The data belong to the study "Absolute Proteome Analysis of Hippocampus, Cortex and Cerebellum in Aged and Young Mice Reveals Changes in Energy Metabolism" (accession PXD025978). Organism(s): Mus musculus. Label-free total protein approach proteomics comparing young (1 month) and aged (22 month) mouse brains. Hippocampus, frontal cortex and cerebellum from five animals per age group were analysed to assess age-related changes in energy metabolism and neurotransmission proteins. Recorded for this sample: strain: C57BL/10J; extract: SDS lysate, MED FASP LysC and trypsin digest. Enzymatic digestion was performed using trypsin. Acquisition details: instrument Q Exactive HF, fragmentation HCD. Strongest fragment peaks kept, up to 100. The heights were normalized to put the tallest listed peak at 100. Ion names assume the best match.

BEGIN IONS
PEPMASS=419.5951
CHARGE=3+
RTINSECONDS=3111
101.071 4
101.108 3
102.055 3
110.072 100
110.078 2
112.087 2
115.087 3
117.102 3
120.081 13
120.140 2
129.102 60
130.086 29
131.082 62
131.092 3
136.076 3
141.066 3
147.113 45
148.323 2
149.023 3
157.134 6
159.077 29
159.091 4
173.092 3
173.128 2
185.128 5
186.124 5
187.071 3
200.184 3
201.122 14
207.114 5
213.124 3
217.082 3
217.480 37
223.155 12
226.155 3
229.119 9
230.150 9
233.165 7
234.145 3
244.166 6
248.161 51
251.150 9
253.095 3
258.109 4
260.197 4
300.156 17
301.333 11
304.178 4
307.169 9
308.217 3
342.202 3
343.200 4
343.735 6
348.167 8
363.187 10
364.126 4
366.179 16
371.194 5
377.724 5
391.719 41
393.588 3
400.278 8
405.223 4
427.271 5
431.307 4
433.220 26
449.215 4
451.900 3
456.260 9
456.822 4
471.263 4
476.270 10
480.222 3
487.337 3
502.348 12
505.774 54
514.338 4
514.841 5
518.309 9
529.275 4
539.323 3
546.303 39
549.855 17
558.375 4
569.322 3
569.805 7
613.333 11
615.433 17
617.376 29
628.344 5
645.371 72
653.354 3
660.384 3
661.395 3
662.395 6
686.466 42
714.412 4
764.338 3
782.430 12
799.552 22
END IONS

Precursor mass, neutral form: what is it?
It comes to 1255.763 Da, via (m/z − 1.00728) × 3.

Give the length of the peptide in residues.
Residue count: 12.

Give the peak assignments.
y1 (147.113) | y3 (431.307) | y4 (502.348) | y5 (615.433) | y5++ (308.217) | y6 (686.466) | y6++ (343.735) | y7 (799.552) | y7++ (400.278) | y8++ (456.822) | y9++ (514.338) | y10++ (549.855) | b2 (159.077) | y1-H2O (129.102) | y1-NH3 (130.086) | b2-H2O (141.066) | a2 (131.082) | AAD internal (258.109) | ADI internal (300.156) | DII internal (342.202) | AADI internal (371.194) | K immonium (101.108) | R-NH3 immonium (112.087) | y9++ M+1 (514.841)

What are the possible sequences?
1. SAADIIALARKK: 99%
Apparently also in the isolation window: RFELVHIDTK (3+), giving y2 (248.161) | b2 (304.178) | y3 (363.187) | b3 (433.220) | y4 (476.270) | b4 (546.303) | y5 (613.333) | b5 (645.371) | b6 (782.430)